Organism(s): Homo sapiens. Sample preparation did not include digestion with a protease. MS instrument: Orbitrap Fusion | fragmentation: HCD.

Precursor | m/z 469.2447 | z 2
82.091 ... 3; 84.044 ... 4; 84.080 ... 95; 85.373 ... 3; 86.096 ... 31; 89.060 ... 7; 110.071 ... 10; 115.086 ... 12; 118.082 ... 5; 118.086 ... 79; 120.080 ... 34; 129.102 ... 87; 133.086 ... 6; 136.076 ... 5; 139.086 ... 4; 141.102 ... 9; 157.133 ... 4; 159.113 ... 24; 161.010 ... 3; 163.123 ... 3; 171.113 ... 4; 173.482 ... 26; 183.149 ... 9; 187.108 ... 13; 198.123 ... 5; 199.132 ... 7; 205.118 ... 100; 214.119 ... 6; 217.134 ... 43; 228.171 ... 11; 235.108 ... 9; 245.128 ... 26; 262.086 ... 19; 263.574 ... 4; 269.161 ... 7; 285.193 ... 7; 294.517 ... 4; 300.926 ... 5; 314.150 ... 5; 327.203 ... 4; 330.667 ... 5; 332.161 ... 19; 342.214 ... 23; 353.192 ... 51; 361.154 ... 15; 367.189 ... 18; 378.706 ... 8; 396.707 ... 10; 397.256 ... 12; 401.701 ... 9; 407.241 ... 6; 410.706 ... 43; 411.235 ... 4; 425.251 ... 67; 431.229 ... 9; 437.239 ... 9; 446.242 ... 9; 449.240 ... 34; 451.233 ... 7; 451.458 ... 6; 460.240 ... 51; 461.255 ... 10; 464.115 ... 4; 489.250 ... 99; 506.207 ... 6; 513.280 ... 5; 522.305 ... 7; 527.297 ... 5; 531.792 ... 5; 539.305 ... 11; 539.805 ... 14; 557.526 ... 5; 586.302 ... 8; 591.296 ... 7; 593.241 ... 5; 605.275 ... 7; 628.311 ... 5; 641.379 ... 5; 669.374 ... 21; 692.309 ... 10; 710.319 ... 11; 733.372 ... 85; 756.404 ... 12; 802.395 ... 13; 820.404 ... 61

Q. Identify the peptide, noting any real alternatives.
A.
1) KVGGM[Oxidation]PFSV, near certain

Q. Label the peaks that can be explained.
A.
y1 118.086
y2 205.118
y4 449.240
y7 710.319
b2 228.171
b3 285.193
b4 342.214
b5 489.250
b5++ 245.128
b6 586.302
b7 733.372
b7++ 367.189
b8 820.404
b8++ 410.706
y2-H2O 187.108
y4-H2O 431.229
y7-H2O 692.309
b5-CH4SO 425.251
b6-CH4SO 522.305
b7-CH4SO 669.374
b8-CH4SO 756.404
b8-H2O 802.395
b8-H2O++ 401.701
a5 461.255
precursor-H2O++ 460.240
int. VGG 214.119
int. FS 235.108
int. GGM[Oxidation] 262.086
int. PFS-H2O 314.150
int. PFS 332.161
int. VGGM[Oxidation] 361.154
imm. K-NH3 84.080
imm. F 120.080

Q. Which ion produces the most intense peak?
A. What appears at m/z 205.118 is y2, namely the last 2 residues (SV), charge 1+.